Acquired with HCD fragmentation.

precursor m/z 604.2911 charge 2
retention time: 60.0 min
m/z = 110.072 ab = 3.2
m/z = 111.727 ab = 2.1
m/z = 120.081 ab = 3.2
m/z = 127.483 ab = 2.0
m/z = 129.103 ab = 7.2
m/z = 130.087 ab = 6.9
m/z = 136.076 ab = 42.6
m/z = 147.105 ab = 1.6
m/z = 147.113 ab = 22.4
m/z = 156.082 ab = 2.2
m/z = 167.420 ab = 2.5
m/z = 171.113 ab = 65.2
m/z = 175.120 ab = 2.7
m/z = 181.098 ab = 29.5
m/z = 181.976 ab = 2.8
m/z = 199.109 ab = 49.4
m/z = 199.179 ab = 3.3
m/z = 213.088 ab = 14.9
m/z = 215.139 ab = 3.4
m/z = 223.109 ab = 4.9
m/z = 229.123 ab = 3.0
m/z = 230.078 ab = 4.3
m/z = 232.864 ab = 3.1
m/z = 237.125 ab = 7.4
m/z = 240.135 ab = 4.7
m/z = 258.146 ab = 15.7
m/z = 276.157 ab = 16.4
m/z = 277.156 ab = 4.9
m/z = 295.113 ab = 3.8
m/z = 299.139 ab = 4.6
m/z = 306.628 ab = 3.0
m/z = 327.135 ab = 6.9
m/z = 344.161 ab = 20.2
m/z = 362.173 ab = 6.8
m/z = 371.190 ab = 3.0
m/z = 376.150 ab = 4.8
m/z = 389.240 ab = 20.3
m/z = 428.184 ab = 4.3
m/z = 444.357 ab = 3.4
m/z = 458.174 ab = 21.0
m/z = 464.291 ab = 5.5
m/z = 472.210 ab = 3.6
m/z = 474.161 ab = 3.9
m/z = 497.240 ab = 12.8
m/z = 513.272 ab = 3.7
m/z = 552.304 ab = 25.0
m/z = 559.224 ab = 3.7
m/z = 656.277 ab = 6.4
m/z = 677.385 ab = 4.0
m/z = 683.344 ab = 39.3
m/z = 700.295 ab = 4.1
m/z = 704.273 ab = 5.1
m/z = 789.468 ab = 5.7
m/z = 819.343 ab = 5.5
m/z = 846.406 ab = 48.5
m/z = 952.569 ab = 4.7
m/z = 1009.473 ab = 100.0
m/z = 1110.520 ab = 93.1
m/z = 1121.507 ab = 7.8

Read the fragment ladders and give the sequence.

The precursor is at m/z 604.2911, its charge is 2+, and its neutral mass is 1206.568 Da.

The y ions, taken from the C-terminus, build up from water plus a proton (19.018):
y1 147.113: +128.095 = K
y2 276.157: +129.044 = E
y3 389.240: +113.083 = L/I
y4 552.304: +163.064 = Y
y5 683.344: +131.040 = M
y6 846.406: +163.062 = Y
y7 1009.473: +163.067 = Y
y8 1110.520: +101.047 = T
Last y ion to whole peptide (MH+): 97.05 = P

The b ions, taken from the N-terminus, build up from a proton (1.007):
b2 199.109: +198.102 = a gap that fits P + T (order open)
b3 362.173: +163.064 = Y
b5 656.277: +294.104 = a gap that fits F + M(+15.99), or M + Y (order open)
b6 819.343: +163.066 = Y
Delta mass, final b ion to full peptide (MH+ minus water): 370.22 = a gap (residues unknown)

The spectrum is assigned to PTYYMYLEK, calculated mass 1206.563 Da. The ladders do not distinguish L from I.

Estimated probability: 0.99
Ions assigned:
- y_1, 147.113
- y_2, 276.157
- y_3, 389.240
- y_4, 552.304
- y_5, 683.344
- y_6, 846.406
- y_7, 1009.473
- y_8, 1110.520
- b_2, 199.109
- b_3, 362.173
- b_5, 656.277
- b_6, 819.343
- y_1-H2O, 129.103
- y_1-NH3, 130.087
- y_2-H2O, 258.146
- b_2-H2O, 181.098
- b_3-H2O, 344.161
- a_2, 171.113
- YL internal, 277.156
- YM internal, 295.113
- YY-CO internal, 299.139
- YY internal, 327.135
- TYY internal, 428.184
- YYM internal, 458.174
- TYYM internal, 559.224
- Y immonium, 136.076